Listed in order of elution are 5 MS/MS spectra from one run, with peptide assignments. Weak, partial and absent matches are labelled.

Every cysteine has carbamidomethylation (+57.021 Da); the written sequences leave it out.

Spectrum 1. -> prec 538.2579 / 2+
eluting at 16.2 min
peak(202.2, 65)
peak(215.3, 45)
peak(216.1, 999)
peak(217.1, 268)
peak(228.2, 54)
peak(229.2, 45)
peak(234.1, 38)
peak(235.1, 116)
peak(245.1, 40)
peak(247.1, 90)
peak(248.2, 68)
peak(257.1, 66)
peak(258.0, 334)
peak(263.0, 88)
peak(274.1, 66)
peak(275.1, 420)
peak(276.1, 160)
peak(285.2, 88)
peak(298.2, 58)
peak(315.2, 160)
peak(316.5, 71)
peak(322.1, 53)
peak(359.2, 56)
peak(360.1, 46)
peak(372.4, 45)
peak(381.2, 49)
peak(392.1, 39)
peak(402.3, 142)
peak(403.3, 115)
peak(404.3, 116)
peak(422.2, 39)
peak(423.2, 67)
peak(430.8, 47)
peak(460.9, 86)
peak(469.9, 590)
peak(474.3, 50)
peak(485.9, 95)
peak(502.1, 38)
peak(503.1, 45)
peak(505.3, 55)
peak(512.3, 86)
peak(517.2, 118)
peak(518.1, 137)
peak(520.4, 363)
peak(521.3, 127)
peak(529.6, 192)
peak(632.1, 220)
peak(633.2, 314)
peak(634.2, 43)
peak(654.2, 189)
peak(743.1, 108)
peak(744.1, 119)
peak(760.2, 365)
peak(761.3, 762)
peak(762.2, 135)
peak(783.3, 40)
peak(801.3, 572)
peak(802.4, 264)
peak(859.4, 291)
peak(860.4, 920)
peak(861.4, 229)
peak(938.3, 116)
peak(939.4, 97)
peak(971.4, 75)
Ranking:
#1 SQVQDDQ[Deamidated]VR (60%)
#2 SQVQ[Deamidated]DDQVR (25%)
Positional isomers that this scan does not fully resolve.
Assignments, assuming the first:
peak(202.2, 65) ?
peak(215.3, 45) ?
peak(216.1, 999) b(2)
peak(217.1, 268) ?
peak(228.2, 54) ?
peak(229.2, 45) ?
peak(234.1, 38) ?
peak(235.1, 116) ?
peak(245.1, 40) ?
peak(247.1, 90) ?
peak(248.2, 68) ?
peak(257.1, 66) y(2)-NH3
peak(258.0, 334) ?
peak(263.0, 88) ?
peak(274.1, 66) y(2)
peak(275.1, 420) ?
peak(276.1, 160) ?
peak(285.2, 88) ?
peak(298.2, 58) b(3)-NH3
peak(315.2, 160) b(3)
peak(316.5, 71) ?
peak(322.1, 53) ?
peak(359.2, 56) ?
peak(360.1, 46) ?
peak(372.4, 45) ?
peak(381.2, 49) y(6)++
peak(392.1, 39) ?
peak(402.3, 142) ?
peak(403.3, 115) ?
peak(404.3, 116) ?
peak(422.2, 39) ?
peak(423.2, 67) ?
peak(430.8, 47) y(7)++
peak(460.9, 86) ?
peak(469.9, 590) ?
peak(474.3, 50) ?
peak(485.9, 95) y(8)-H2O++
peak(502.1, 38) ?
peak(503.1, 45) ?
peak(505.3, 55) ?
peak(512.3, 86) ?
peak(517.2, 118) ?
peak(518.1, 137) y(4)
peak(520.4, 363) ?
peak(521.3, 127) ?
peak(529.6, 192) precursor-H2O++
peak(632.1, 220) ?
peak(633.2, 314) y(5)
peak(634.2, 43) y(5) M+1
peak(654.2, 189) ?
peak(743.1, 108) ?
peak(744.1, 119) ?
peak(760.2, 365) ?
peak(761.3, 762) y(6)
peak(762.2, 135) y(6) M+1
peak(783.3, 40) ?
peak(801.3, 572) ?
peak(802.4, 264) ?
peak(859.4, 291) ?
peak(860.4, 920) y(7)
peak(861.4, 229) y(7) M+1
peak(938.3, 116) ?
peak(939.4, 97) ?
peak(971.4, 75) y(8)-NH3

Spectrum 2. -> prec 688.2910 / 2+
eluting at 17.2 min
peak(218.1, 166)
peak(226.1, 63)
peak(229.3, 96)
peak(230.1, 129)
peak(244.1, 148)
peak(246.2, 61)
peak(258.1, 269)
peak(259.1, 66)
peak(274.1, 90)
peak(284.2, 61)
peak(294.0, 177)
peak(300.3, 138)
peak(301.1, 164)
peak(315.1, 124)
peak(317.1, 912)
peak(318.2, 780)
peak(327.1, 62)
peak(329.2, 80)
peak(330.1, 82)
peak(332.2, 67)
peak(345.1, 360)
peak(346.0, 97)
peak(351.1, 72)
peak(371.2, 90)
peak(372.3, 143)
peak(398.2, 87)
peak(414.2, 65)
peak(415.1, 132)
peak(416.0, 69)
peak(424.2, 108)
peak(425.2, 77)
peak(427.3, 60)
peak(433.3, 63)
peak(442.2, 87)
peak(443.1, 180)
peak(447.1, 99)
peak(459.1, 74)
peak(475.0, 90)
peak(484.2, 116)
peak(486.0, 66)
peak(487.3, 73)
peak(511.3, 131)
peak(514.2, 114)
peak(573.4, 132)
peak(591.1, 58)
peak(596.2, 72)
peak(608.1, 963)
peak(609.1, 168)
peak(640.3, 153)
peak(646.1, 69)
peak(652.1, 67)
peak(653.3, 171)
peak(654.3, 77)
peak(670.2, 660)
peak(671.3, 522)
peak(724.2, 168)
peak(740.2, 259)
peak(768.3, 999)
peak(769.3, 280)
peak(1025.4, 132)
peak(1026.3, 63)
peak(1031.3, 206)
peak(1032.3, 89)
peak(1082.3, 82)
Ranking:
#1 RSTPPTQPCGCN[Deamidated] (99%)
Formula: C53H86N18O21S2
Monoisotopic mass: 1374.5656 Da
Mass error: +1.3 ppm
Residues whose order the peaks leave open: R1-S2, P5-T6, C11-N12
Assignments:
peak(218.1, 166) ?
peak(226.1, 63) b(2)-H2O
peak(229.3, 96) ?
peak(230.1, 129) ?
peak(244.1, 148) b(2)
peak(246.2, 61) ?
peak(258.1, 269) ?
peak(259.1, 66) ?
peak(274.1, 90) ?
peak(284.2, 61) ?
peak(294.0, 177) y(2)
peak(300.3, 138) ?
peak(301.1, 164) ?
peak(315.1, 124) ?
peak(317.1, 912) a(3)
peak(318.2, 780) ?
peak(327.1, 62) b(3)-H2O
peak(329.2, 80) ?
peak(330.1, 82) ?
peak(332.2, 67) ?
peak(345.1, 360) b(3)
peak(346.0, 97) ?
peak(351.1, 72) y(3)
peak(371.2, 90) ?
peak(372.3, 143) ?
peak(398.2, 87) ?
peak(414.2, 65) a(4)
peak(415.1, 132) ?
peak(416.0, 69) ?
peak(424.2, 108) b(4)-H2O
peak(425.2, 77) ?
peak(427.3, 60) ?
peak(433.3, 63) b(8)++
peak(442.2, 87) b(4)
peak(443.1, 180) ?
peak(447.1, 99) ?
peak(459.1, 74) ?
peak(475.0, 90) ?
peak(484.2, 116) ?
peak(486.0, 66) ?
peak(487.3, 73) ?
peak(511.3, 131) a(5)
peak(514.2, 114) ?
peak(573.4, 132) ?
peak(591.1, 58) y(5)-NH3
peak(596.2, 72) ?
peak(608.1, 963) y(5)
peak(609.1, 168) y(5) M+1
peak(640.3, 153) b(6)
peak(646.1, 69) ?
peak(652.1, 67) ?
peak(653.3, 171) ?
peak(654.3, 77) ?
peak(670.2, 660) ?
peak(671.3, 522) ?
peak(724.2, 168) ?
peak(740.2, 259) ?
peak(768.3, 999) b(7)
peak(769.3, 280) b(7) M+1
peak(1025.4, 132) b(9)
peak(1026.3, 63) b(9) M+1
peak(1031.3, 206) y(9)
peak(1032.3, 89) y(9) M+1
peak(1082.3, 82) b(10)

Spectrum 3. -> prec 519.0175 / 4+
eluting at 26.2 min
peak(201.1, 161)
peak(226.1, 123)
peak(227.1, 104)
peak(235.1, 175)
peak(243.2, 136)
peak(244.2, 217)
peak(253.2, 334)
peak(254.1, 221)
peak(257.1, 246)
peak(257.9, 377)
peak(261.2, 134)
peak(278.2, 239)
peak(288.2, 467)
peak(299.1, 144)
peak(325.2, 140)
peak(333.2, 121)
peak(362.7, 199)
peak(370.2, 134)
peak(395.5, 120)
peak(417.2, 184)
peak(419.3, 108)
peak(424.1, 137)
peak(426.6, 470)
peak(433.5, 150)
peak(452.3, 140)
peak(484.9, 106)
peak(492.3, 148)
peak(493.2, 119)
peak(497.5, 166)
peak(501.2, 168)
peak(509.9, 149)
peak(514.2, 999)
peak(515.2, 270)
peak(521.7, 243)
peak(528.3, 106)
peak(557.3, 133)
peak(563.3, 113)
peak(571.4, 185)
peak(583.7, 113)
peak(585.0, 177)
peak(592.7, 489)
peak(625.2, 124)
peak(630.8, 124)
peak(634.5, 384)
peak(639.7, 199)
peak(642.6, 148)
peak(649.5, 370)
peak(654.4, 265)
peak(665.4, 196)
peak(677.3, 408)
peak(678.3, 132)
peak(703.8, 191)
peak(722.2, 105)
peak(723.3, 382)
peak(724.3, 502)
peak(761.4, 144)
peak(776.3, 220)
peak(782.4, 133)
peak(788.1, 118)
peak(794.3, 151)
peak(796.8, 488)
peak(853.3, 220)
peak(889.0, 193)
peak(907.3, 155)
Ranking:
#1 LAT[Dehydrated]SGVSAHPQHEVYPEIR (50%)
#2 LATS[Dehydrated]GVSAHPQHEVYPEIR (35%)
#3 other (15%)
Positional isomers that this scan does not fully resolve.
Assignments, assuming the first:
peak(201.1, 161) ?
peak(226.1, 123) ?
peak(227.1, 104) ?
peak(235.1, 175) ?
peak(243.2, 136) ?
peak(244.2, 217) ?
peak(253.2, 334) ?
peak(254.1, 221) ?
peak(257.1, 246) ?
peak(257.9, 377) y(4)++
peak(261.2, 134) ?
peak(278.2, 239) ?
peak(288.2, 467) y(2)
peak(299.1, 144) ?
peak(325.2, 140) ?
peak(333.2, 121) ?
peak(362.7, 199) ?
peak(370.2, 134) ?
peak(395.5, 120) ?
peak(417.2, 184) y(3)
peak(419.3, 108) ?
peak(424.1, 137) ?
peak(426.6, 470) ?
peak(433.5, 150) ?
peak(452.3, 140) b(10)++
peak(484.9, 106) ?
peak(492.3, 148) ?
peak(493.2, 119) ?
peak(497.5, 166) ?
peak(501.2, 168) ?
peak(509.9, 149) ?
peak(514.2, 999) y(4)
peak(515.2, 270) y(4) M+1
peak(521.7, 243) y(13)+++ or y(8)++
peak(528.3, 106) ?
peak(557.3, 133) ?
peak(563.3, 113) ?
peak(571.4, 185) ?
peak(583.7, 113) ?
peak(585.0, 177) b(12)++
peak(592.7, 489) ?
peak(625.2, 124) ?
peak(630.8, 124) ?
peak(634.5, 384) y(10)++
peak(639.7, 199) ?
peak(642.6, 148) ?
peak(649.5, 370) b(13)++
peak(654.4, 265) ?
peak(665.4, 196) ?
peak(677.3, 408) y(5)
peak(678.3, 132) y(5) M+1
peak(703.8, 191) ?
peak(722.2, 105) ?
peak(723.3, 382) ?
peak(724.3, 502) ?
peak(761.4, 144) ?
peak(776.3, 220) y(6)
peak(782.4, 133) ?
peak(788.1, 118) ?
peak(794.3, 151) ?
peak(796.8, 488) ?
peak(853.3, 220) ?
peak(889.0, 193) ?
peak(907.3, 155) ?

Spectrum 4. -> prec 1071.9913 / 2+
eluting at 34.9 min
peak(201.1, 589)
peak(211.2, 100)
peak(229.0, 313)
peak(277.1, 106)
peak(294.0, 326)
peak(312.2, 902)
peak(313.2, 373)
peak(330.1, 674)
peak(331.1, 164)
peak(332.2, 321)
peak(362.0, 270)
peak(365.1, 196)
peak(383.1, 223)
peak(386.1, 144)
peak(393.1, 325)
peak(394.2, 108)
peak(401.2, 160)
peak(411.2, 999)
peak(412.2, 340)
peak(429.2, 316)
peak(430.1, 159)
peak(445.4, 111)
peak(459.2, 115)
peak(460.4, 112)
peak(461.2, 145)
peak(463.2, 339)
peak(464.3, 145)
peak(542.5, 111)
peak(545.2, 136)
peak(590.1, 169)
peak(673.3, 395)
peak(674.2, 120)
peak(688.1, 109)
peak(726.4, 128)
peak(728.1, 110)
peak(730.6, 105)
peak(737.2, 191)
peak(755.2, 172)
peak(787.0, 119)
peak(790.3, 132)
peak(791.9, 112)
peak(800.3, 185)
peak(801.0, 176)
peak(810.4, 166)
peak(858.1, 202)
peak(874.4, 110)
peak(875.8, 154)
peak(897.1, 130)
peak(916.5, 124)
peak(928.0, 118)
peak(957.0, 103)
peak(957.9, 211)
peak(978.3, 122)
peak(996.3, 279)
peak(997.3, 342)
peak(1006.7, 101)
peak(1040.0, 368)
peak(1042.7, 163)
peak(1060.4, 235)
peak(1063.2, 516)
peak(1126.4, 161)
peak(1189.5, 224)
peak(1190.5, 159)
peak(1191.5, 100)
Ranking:
#1 EVTVFDVYEGEHM[Oxidation]EEGKK with an M+1 precursor (99%)
Formula: C93H140N22O34S
Monoisotopic mass: 2140.9623 Da
Residues whose order the peaks leave open: E1-V2, F5-D6, G10-E11, M13-E14, G16-K18
Assignments:
peak(201.1, 589) a(2)
peak(211.2, 100) ?
peak(229.0, 313) b(2)
peak(277.1, 106) ?
peak(294.0, 326) ?
peak(312.2, 902) b(3)-H2O
peak(313.2, 373) ?
peak(330.1, 674) b(3)
peak(331.1, 164) ?
peak(332.2, 321) y(3)
peak(362.0, 270) ?
peak(365.1, 196) ?
peak(383.1, 223) ?
peak(386.1, 144) ?
peak(393.1, 325) ?
peak(394.2, 108) ?
peak(401.2, 160) a(4)
peak(411.2, 999) b(4)-H2O
peak(412.2, 340) b(4)-H2O M+1
peak(429.2, 316) b(4)
peak(430.1, 159) ?
peak(445.4, 111) ?
peak(459.2, 115) ?
peak(460.4, 112) ?
peak(461.2, 145) y(4)
peak(463.2, 339) ?
peak(464.3, 145) ?
peak(542.5, 111) ?
peak(545.2, 136) ?
peak(590.1, 169) ?
peak(673.3, 395) b(6)-H2O
peak(674.2, 120) b(6)-H2O M+1
peak(688.1, 109) ?
peak(726.4, 128) y(12)++
peak(728.1, 110) ?
peak(730.6, 105) ?
peak(737.2, 191) y(6)
peak(755.2, 172) ?
peak(787.0, 119) ?
peak(790.3, 132) b(7)
peak(791.9, 112) ?
peak(800.3, 185) ?
peak(801.0, 176) ?
peak(810.4, 166) ?
peak(858.1, 202) ?
peak(874.4, 110) y(7)
peak(875.8, 154) ?
peak(897.1, 130) ?
peak(916.5, 124) ?
peak(928.0, 118) ?
peak(957.0, 103) ?
peak(957.9, 211) ?
peak(978.3, 122) ?
peak(996.3, 279) ?
peak(997.3, 342) ?
peak(1006.7, 101) ?
peak(1040.0, 368) ?
peak(1042.7, 163) ?
peak(1060.4, 235) y(9)
peak(1063.2, 516) ?
peak(1126.4, 161) ?
peak(1189.5, 224) y(10)
peak(1190.5, 159) y(10) M+1
peak(1191.5, 100) ?

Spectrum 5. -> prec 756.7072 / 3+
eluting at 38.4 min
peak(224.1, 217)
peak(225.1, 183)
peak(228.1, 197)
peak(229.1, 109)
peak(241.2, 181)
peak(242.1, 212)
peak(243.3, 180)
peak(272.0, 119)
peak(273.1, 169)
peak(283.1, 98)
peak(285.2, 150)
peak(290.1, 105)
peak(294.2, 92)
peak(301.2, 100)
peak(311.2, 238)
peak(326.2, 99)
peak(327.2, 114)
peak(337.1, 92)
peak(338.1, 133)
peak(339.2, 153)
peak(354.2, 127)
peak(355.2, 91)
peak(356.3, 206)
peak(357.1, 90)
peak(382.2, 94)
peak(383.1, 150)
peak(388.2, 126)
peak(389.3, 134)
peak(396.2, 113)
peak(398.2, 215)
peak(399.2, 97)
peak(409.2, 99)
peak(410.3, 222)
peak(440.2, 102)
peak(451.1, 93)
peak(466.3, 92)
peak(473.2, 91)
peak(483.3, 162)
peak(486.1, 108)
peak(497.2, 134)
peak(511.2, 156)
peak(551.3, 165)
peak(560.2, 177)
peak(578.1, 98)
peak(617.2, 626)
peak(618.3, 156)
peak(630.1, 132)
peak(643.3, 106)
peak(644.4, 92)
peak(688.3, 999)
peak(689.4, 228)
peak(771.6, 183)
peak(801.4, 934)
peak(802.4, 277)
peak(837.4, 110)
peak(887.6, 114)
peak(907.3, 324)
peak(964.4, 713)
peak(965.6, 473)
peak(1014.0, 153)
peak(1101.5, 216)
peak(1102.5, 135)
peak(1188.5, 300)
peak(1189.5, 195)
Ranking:
#1 AGLN[Ammonia-loss]VGTNQLESHYLAGGNVDR (50%)
#2 AGLNVGTNQ[Ammonia-loss]LESHYLAGGNVDR (10%)
#3 AGLNVGTN[Ammonia-loss]QLESHYLAGGNVDR (5%)
#4 other (35%)
Positional isomers that this scan does not fully resolve.
Assignments, assuming the first:
peak(224.1, 217) b(3)-H2O
peak(225.1, 183) ?
peak(228.1, 197) ?
peak(229.1, 109) ?
peak(241.2, 181) ?
peak(242.1, 212) b(3)
peak(243.3, 180) ?
peak(272.0, 119) ?
peak(273.1, 169) ?
peak(283.1, 98) ?
peak(285.2, 150) ?
peak(290.1, 105) y(2)
peak(294.2, 92) ?
peak(301.2, 100) ?
peak(311.2, 238) a(4)
peak(326.2, 99) ?
peak(327.2, 114) ?
peak(337.1, 92) ?
peak(338.1, 133) ?
peak(339.2, 153) b(4)
peak(354.2, 127) ?
peak(355.2, 91) ?
peak(356.3, 206) ?
peak(357.1, 90) ?
peak(382.2, 94) ?
peak(383.1, 150) ?
peak(388.2, 126) ?
peak(389.3, 134) ?
peak(396.2, 113) ?
peak(398.2, 215) ?
peak(399.2, 97) ?
peak(409.2, 99) ?
peak(410.3, 222) ?
peak(440.2, 102) ?
peak(451.1, 93) ?
peak(466.3, 92) ?
peak(473.2, 91) ?
peak(483.3, 162) ?
peak(486.1, 108) y(4)-NH3
peak(497.2, 134) ?
peak(511.2, 156) ?
peak(551.3, 165) y(10)++
peak(560.2, 177) y(5)
peak(578.1, 98) ?
peak(617.2, 626) y(6)
peak(618.3, 156) y(6) M+1
peak(630.1, 132) ?
peak(643.3, 106) ?
peak(644.4, 92) ?
peak(688.3, 999) y(7)
peak(689.4, 228) y(7) M+1
peak(771.6, 183) ?
peak(801.4, 934) y(8)
peak(802.4, 277) y(8) M+1
peak(837.4, 110) ?
peak(887.6, 114) y(16)++
peak(907.3, 324) ?
peak(964.4, 713) y(9)
peak(965.6, 473) ?
peak(1014.0, 153) y(19)++
peak(1101.5, 216) y(10)
peak(1102.5, 135) y(10) M+1
peak(1188.5, 300) y(11)
peak(1189.5, 195) y(11) M+1

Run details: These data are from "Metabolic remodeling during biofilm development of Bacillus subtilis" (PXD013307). Source organism: Bacillus subtilis subsp. subtilis NCIB 3610 = ATCC 6051 = DSM 10. Recorded for this sample: strain: NCIB 3610; material: pellicle biofilm cells; time: 32 h. Cleavage enzyme: trypsin. Which fragmentation method? HCD. The fragment scans are low resolution (about ±0.5 m/z).